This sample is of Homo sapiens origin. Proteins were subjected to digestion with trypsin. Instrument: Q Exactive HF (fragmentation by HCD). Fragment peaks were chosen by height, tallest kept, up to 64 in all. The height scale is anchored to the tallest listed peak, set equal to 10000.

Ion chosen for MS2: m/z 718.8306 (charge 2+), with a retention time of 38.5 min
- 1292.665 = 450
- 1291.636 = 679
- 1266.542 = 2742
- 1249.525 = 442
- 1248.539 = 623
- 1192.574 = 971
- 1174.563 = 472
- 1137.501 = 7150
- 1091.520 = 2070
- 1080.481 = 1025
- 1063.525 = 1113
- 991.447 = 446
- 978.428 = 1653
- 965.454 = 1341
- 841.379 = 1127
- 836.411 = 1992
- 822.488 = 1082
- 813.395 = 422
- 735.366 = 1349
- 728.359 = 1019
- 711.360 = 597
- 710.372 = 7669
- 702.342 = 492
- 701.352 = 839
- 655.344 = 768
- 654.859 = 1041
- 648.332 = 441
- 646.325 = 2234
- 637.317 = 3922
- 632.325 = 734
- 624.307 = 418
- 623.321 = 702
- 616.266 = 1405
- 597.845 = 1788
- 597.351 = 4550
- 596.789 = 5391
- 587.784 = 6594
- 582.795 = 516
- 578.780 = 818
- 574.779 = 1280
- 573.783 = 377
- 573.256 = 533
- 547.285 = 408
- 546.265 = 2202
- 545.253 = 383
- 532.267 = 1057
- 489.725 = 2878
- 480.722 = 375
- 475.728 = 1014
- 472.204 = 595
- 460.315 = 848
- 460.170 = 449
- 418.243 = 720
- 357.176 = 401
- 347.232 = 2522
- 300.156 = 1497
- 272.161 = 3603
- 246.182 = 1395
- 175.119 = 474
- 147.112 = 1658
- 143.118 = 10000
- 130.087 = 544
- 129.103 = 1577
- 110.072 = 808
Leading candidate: [Carbamidomethyl]-IEGDETSTEAATR (fair)
Precursor neutral mass: 1435.647 Da
Assignments: y1 at 175.119; y4 at 418.243; y5 at 547.285; y6 at 648.332; y7 at 735.366; y8 at 836.411; y9 at 965.454; y10 at 1080.481; y11 at 1137.501; y12 at 1266.542; b2 at 300.156; b3 at 357.176; b4 at 472.204; y12-H2O at 1248.539; y12-NH3 at 1249.525; a1 at 143.118; a2 at 272.161